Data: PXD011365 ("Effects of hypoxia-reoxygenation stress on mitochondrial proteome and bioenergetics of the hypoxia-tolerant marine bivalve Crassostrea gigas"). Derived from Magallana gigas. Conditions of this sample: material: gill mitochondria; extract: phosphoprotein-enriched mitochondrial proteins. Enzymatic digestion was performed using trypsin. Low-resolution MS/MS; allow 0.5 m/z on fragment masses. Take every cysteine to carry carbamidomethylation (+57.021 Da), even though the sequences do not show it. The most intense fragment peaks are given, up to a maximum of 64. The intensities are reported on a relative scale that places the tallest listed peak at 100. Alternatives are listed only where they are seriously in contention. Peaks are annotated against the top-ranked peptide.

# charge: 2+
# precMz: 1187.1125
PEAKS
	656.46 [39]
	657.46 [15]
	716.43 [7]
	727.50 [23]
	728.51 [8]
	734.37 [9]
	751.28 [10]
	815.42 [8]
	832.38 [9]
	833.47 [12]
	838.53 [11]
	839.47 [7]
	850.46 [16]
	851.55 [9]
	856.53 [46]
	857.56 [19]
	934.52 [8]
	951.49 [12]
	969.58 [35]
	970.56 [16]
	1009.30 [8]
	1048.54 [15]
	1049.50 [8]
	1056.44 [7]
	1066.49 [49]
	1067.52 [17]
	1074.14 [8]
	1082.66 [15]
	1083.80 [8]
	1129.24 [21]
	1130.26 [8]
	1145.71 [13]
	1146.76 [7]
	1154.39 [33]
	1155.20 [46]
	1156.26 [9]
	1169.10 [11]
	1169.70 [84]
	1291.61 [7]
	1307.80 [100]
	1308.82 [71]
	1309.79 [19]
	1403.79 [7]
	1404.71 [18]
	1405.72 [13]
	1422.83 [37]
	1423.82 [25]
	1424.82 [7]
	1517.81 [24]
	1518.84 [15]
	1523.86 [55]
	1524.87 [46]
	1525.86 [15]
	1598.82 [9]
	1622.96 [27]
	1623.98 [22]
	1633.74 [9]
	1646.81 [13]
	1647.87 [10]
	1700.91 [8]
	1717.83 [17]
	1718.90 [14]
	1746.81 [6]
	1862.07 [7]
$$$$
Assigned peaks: 656.46 y6, 657.46 y6 M+1, 727.50 y7, 728.51 y7 M+1, 734.37 b7-17, 751.28 b7, 832.38 b8-18, 833.47 b8-17, 838.53 y8-18, 850.46 b8, 851.55 b8 M+1, 856.53 y8, 857.56 y8 M+1, 934.52 b9-17, 951.49 b9, 969.58 y9, 970.56 y9 M+1, 1009.30 y19^2, 1048.54 b10-18, 1066.49 b10, 1067.52 b10 M+1, 1082.66 y10, 1083.80 y10 M+1, 1291.61 b12, 1307.80 y12, 1308.82 y12 M+1, 1404.71 b13, 1405.72 b13 M+1, 1422.83 y13, 1423.82 y13 M+1, 1517.81 b14, 1518.84 b14 M+1, 1523.86 y14, 1524.87 y14 M+1, 1622.96 y15, 1623.98 y15 M+1, 1646.81 b15, 1647.87 b15 M+1, 1700.91 b16-17, 1717.83 b16, 1718.90 b16 M+1
Top hit: NLESSGYVTDPQLIEAPIDALK
Chance of being right: 99%
Precursor mass error: -0.3 ppm
Share of listed intensity explained: 72%
Backbone bonds with an ion: 10 of 21
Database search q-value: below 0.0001
Measured neutral mass: 2372.210 Da